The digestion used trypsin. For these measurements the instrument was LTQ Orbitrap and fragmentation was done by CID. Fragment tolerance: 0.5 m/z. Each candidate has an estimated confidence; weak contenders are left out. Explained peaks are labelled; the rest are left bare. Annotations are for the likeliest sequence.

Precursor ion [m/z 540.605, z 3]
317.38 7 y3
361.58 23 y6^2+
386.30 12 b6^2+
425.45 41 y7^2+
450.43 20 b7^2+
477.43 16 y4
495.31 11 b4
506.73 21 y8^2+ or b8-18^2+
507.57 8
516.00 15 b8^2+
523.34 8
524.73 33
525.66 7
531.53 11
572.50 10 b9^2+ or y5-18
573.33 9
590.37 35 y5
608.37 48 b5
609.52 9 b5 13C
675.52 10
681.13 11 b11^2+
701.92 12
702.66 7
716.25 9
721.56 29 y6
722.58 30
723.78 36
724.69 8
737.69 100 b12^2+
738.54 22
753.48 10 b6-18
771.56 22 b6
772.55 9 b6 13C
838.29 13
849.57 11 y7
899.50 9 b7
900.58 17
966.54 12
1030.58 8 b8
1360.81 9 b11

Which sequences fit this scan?
MSYLLYQMLC(cam)GIK (confidence 0.99)